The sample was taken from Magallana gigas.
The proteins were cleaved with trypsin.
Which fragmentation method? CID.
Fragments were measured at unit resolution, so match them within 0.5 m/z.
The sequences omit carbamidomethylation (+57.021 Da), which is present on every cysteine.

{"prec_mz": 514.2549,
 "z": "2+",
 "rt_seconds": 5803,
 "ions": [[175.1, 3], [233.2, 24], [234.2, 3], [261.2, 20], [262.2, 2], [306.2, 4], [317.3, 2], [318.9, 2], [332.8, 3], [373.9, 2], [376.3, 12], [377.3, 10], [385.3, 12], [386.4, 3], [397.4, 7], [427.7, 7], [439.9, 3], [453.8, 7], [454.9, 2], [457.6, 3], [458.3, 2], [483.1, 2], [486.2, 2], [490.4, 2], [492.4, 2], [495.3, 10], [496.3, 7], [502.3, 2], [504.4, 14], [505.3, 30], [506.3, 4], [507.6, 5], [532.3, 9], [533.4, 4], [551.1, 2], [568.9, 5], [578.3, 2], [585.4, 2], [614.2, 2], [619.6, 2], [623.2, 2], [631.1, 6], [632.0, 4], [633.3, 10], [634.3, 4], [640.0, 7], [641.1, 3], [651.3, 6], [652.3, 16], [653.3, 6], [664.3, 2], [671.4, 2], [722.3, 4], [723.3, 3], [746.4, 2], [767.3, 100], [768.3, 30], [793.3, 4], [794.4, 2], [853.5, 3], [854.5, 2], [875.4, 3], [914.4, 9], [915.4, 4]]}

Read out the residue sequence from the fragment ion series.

At charge 2+, a precursor m/z of 514.2549 gives a neutral mass of 1026.495 Da.

Start at 19.018 (water plus a proton) and follow the y series from the C-terminus:
y1 175.1: +156.1 = R
y2 306.2: +131.1 = M
y ion 652.3: +346.1 = a gap that could be C(+57.02) + W
y ion 767.3: +115.0 = D
y ion 914.4: +147.1 = F
Last y ion to whole peptide (MH+): 113.1 = L/I

In the b series, reading runs from the N-terminus and begins at a proton (1.007):
b2 261.2: +260.2 = a gap that could be E + M, or F + L/I, or L/I + M(+15.99), or P + Y
b3 376.3: +115.1 = D
b5 651.3: +275.0 = a gap that could be C(+57.02) + D, or F + K/Q, or K/Q + M(+15.99)
b6 722.3: +71.0 = A
b7 853.5: +131.2 = M
(MH+ - H2O) less the final b ion: 156.0 = R

These steps get as far as LFD[275.0]AMR, leaving the gaps open. I and L are not distinguished.

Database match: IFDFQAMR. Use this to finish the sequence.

FQ accounts for the 275.0 gap (calc. 275.127).
Total: 1026.496 Da calculated, 1026.495 Da from the precursor.

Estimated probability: 0.99
Peak labels: 175.1 = y1 | 306.2 = y2 | 652.3 = y5 | 767.3 = y6 | 914.4 = y7 | 261.2 = b2 | 376.3 = b3 | 651.3 = b5 | 722.3 = b6 | 853.5 = b7 | 633.3 = b5-H2O | 233.2 = a2 | 495.3 = a4 | 653.3 = y5 iso1 | 768.3 = y6 iso1 | 854.5 = b7 iso1 | 915.4 = y7 iso1